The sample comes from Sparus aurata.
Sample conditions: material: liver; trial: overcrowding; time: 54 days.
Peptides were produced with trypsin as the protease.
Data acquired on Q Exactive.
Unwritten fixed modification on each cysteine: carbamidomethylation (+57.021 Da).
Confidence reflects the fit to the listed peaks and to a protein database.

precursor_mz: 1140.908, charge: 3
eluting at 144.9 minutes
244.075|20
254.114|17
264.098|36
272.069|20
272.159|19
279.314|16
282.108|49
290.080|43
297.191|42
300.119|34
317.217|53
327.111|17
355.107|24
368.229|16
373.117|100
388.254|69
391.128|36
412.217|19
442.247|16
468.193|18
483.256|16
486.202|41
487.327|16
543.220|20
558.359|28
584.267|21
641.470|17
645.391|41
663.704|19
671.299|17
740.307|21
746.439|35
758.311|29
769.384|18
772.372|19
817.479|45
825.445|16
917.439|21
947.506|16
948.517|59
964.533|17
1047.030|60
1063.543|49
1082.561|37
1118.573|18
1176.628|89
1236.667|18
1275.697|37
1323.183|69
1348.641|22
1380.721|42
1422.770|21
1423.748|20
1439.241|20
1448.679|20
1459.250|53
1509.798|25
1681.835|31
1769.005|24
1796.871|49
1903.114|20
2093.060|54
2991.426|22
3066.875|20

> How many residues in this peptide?
Number of residues: 34.

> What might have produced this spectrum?
ECTLGTNPISLAAPAKDGDSFVLDMATSAVALGK (prob. 0.99)

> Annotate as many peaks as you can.
- b3-H2O, 373.12
- y12, 1176.63
- y4, 388.25
- y27++, 1323.18
- y21++, 1047.03
- y10, 948.52
- y21, 2093.06
- y3, 317.22
- y30++, 1459.25
- y11, 1063.54
- b18, 1796.87
- y9, 817.48
- b2, 290.08
- internal PAK, 297.19
- y7, 645.39
- b4-H2O, 486.20
- y22++, 1082.56
- y13, 1275.70
- b3, 391.13
- y8, 746.44
- y17, 1681.84
- b7-H2O, 758.31
- y6, 558.36
- y15, 1509.80
- y14, 1422.77
- internal PAKDGD, 584.27
- b5-H2O, 543.22
- b2-H2O, 272.07
- internal TLG, 272.16
- internal NPIS, 412.22
- y5, 487.33
- internal APAK, 368.23

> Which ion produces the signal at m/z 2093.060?
m/z 2093.060 is assigned as y21, that is, the last 21 residues (PAKDGDSFVLDMATSAVALGK), charge 1+.

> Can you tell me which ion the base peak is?
mz=373.117; ion=b3-H2O; description=the first 3 residues (ECT), charge 1+ after loss of water